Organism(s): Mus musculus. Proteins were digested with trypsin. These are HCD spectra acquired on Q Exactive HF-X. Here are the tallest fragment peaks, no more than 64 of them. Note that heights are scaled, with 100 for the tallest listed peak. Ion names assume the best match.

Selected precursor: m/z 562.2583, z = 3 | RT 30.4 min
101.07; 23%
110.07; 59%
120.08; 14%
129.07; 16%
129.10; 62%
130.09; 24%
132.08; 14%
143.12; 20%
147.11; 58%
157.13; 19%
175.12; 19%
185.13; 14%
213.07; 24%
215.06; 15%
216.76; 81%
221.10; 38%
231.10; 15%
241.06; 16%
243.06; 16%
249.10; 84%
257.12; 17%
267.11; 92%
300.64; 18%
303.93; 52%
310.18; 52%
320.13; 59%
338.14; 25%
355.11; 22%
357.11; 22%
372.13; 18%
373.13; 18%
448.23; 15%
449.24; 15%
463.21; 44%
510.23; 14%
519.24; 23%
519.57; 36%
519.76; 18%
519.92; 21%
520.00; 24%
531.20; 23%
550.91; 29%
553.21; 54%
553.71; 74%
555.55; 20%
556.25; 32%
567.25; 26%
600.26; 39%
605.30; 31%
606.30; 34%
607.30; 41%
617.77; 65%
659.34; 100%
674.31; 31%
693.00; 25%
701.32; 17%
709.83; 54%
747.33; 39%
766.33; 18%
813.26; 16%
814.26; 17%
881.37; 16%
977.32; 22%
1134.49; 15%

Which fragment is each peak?
267.11  b2
249.10  b2-H2O
617.77  y10^2
110.07  imm. H
320.13  b3-H2O
709.83  y12^2
463.21  y3
747.33  y5
600.26  y4
519.57  y13^3 M+1
556.25  precursor-H2O^3
674.31  y11^2
567.25  y9^2
338.14  b3
101.07  imm. Q
519.24  y13^3
175.12  y1
300.64  y4^2
701.32  y12-NH3^2
510.23  y8^2
120.08  imm. F

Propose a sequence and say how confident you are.
EHAITNSGQFHC(+57.02)QR, high, 99%